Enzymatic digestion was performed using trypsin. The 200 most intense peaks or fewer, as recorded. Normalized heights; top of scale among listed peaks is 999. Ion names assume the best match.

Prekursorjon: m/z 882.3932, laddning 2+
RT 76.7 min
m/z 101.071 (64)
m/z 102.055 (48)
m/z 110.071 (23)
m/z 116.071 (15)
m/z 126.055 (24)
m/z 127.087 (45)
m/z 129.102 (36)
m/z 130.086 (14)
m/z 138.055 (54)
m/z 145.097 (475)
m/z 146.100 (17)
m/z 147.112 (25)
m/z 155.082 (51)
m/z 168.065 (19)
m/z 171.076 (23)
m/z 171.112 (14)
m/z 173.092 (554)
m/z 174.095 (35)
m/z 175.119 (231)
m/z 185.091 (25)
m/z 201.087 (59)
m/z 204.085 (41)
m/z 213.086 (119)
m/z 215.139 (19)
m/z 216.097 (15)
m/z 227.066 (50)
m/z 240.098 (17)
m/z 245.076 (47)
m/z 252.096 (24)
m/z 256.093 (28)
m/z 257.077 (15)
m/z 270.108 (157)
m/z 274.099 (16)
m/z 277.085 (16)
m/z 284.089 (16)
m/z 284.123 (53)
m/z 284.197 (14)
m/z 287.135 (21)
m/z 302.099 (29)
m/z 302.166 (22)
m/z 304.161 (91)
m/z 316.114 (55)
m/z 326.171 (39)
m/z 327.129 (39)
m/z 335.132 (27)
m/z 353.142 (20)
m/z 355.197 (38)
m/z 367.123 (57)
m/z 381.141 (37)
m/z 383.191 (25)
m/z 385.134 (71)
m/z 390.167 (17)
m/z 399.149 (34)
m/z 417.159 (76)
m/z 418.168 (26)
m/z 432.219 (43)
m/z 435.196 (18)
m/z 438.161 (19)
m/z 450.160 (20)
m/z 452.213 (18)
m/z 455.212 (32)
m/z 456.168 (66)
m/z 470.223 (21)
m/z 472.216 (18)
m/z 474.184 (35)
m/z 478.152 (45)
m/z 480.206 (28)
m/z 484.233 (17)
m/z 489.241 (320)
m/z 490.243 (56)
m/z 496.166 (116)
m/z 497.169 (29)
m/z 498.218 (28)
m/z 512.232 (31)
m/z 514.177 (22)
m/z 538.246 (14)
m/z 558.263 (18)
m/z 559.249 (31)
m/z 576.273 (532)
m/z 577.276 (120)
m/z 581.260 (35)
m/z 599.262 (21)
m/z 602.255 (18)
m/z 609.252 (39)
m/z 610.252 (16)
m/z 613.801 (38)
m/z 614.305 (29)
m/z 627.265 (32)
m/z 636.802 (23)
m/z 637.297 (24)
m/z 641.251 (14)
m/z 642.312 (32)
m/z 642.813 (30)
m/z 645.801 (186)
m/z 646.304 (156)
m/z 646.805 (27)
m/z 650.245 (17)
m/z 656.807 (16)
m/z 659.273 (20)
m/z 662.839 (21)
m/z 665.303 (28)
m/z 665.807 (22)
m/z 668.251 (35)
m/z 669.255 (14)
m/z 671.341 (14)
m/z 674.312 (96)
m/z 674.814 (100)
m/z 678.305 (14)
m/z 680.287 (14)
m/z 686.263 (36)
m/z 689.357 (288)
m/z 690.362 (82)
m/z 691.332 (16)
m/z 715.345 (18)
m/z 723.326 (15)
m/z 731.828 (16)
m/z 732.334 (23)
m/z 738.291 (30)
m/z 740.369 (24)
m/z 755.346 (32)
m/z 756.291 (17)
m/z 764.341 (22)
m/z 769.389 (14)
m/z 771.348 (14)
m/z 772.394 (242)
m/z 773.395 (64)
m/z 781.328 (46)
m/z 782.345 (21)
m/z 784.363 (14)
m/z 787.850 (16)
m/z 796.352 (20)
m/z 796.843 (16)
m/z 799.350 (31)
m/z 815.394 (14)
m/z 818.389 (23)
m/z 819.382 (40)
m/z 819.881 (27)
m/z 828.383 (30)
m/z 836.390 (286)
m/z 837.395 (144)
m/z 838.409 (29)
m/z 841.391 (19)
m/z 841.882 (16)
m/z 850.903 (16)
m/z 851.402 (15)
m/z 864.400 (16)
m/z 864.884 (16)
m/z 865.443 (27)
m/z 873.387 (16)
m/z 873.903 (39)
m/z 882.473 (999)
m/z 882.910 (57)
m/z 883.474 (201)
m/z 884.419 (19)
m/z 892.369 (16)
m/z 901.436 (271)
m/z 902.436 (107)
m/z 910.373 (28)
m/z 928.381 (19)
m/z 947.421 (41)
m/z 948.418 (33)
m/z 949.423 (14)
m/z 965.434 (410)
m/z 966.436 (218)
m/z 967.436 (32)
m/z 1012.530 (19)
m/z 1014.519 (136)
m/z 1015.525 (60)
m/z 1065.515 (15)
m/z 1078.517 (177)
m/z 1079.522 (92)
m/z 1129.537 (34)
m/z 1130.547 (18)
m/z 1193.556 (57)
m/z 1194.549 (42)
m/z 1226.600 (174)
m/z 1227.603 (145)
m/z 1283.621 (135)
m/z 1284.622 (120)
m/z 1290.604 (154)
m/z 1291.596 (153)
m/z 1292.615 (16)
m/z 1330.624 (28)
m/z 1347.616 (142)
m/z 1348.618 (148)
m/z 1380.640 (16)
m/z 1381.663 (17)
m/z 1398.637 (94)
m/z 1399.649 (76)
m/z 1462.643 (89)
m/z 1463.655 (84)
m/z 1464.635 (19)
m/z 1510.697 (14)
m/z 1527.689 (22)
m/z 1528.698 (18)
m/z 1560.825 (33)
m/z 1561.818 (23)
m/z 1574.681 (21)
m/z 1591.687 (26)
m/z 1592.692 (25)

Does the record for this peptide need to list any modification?
Yes, it is modified: oxidation on M10.

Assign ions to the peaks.
175.119 y1
304.161 y2
432.219 y3
489.241 y4
576.273 y5
689.357 y6
836.390 y7
965.434 y8
1078.517 y9
1193.556 y10
1290.604 y11
645.801 y11++
1347.616 y12
674.312 y12++
1462.643 y13
731.828 y13++
1591.687 y14
796.352 y14++
173.092 b2
417.159 b4
474.184 b5
686.263 b7
799.350 b8
928.381 b9
287.135 y2-NH3
472.216 y4-NH3
558.263 y5-H2O
559.249 y5-NH3
671.341 y6-H2O
772.394 y7-CH4SO
818.389 y7-H2O
901.436 y8-CH4SO
947.421 y8-H2O
1014.519 y9-CH4SO
1226.600 y11-CH4SO
613.801 y11-CH4SO++
636.802 y11-H2O++
1283.621 y12-CH4SO
642.312 y12-CH4SO++
665.303 y12-H2O++
1527.689 y14-CH4SO
155.082 b2-H2O
284.123 b3-H2O
399.149 b4-H2O
456.168 b5-H2O
668.251 b7-H2O
781.328 b8-H2O
910.373 b9-H2O
145.097 a2
771.348 a8
873.387 precursor-H2O++
185.091 int(PD-CO)
201.087 int(AE)
213.086 int(PD)
227.066 int(ED-H2O)
245.076 int(ED)
270.108 int(DGP)
277.085 int(EM(+15.99))
284.089 int(EDG-H2O)
302.099 int(EDG)
316.114 int(AED)
326.171 int(PDL)
383.191 int(GPDL)
385.134 int(DGPD)
390.167 int(LEM(+15.99))
455.212 int(PDLE)
101.071 immonium Q
102.055 immonium E
146.100 a2 13C
174.095 b2 13C
490.243 y4 13C
577.276 y5 13C
614.305 y11-CH4SO++ 13C
642.813 y12-CH4SO++ 13C
646.304 y11++ 13C
646.805 y11++ 13C2
665.807 y12-H2O++ 13C
669.255 b7-H2O 13C
674.814 y12++ 13C
690.362 y6 13C
732.334 y13++ 13C
773.395 y7-CH4SO 13C
837.395 y7 13C
902.436 y8-CH4SO 13C
948.418 y8-H2O 13C
949.423 y8-H2O 13C2
966.436 y8 13C
967.436 y8 13C2
1015.525 y9-CH4SO 13C
1079.522 y9 13C
1194.549 y10 13C
1227.603 y11-CH4SO 13C
1284.622 y12-CH4SO 13C
1291.596 y11 13C
1348.618 y12 13C
1463.655 y13 13C
1528.698 y14-CH4SO 13C
1592.692 y14 13C

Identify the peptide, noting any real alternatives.
  TAEDGPDLEM(+15.99)LSGQER, probability 0.99

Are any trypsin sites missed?
The peptide contains none.

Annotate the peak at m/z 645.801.
At m/z 645.801: y11++, corresponding to the last 11 residues (PDLEMLSGQER), charge 2+.

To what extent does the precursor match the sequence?
The calculated m/z is 882.3913, so the error is +2.2 ppm.

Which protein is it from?
Peptidyl-prolyl cis-trans isomerase FKBP8 (Fkbp8, O35465), residues 192 to 207.